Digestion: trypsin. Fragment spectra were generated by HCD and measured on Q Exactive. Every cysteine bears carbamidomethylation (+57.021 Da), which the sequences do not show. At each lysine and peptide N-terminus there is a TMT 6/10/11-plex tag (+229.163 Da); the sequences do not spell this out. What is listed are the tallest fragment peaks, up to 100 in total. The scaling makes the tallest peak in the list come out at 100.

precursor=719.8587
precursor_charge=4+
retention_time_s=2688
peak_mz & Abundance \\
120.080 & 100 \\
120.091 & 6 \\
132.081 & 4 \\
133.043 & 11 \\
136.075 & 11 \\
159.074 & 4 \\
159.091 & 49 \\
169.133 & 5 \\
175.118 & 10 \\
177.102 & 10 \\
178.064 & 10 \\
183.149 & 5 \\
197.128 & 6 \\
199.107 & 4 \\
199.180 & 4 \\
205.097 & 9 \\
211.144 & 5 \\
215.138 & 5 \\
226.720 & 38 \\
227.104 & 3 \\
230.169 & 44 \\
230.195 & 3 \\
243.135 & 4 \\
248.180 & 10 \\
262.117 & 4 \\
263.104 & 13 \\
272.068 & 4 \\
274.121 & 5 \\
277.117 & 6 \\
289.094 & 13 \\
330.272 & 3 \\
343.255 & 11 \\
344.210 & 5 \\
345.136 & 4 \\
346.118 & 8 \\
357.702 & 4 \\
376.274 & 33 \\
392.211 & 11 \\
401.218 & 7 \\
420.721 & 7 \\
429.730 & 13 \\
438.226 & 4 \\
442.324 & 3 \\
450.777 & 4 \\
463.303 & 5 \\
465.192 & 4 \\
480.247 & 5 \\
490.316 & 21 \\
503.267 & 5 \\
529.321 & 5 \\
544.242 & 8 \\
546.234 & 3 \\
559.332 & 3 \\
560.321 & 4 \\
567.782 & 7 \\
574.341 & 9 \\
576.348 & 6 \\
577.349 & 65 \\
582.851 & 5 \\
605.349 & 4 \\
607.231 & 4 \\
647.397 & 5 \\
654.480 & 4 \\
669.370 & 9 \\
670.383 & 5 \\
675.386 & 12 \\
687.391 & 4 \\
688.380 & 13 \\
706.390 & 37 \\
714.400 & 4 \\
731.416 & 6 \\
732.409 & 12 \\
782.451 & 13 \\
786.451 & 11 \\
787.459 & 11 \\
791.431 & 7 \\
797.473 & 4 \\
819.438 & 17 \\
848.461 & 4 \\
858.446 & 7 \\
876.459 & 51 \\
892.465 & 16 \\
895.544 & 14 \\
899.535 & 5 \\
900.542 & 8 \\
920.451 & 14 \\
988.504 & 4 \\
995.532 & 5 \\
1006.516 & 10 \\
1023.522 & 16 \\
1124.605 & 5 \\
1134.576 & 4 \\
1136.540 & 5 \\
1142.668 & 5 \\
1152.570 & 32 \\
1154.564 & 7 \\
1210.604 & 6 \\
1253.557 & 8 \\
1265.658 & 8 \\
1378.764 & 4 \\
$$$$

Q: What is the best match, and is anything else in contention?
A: ISSGTGSGFEILCQGFNWESNK
Confidence: 99%

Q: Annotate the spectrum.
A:
ion	m/z
immonium F	120.080
y3	577.349
b8	876.459
immonium W	159.091
tag ion	230.169
y4	706.390
y1	376.274
b10	1152.570
y2	490.316
b7	819.438
y5	892.465
b9	1023.522
internal CQ	289.094
y4-18	688.380
b6	732.409
b5	675.386
immonium C(cam)	133.043
b1	343.255
internal GF-28	177.102
y6	1006.516
b4	574.341
internal GF	205.097
internal CQG	346.118
b11	1265.658
b8-18	858.446
internal FE	277.117
y8	1210.604
y7-17	1136.540
internal LC	274.121
a5	647.397
internal EI-28	215.138
a9	995.532
internal EI	243.135
y6-18	988.504
internal GT	159.074
y3-17	560.321
a8	848.461
internal FN	262.117
b6-18	714.400
b10-18	1134.576
y5-17^2+	438.226
y3-18	559.332

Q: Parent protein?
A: Alpha-amylase 3, chloroplastic (AMY3, Q94A41), residues 487 to 508 (other genes whose proteins hold it: 1).

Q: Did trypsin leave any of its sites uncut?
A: There are none.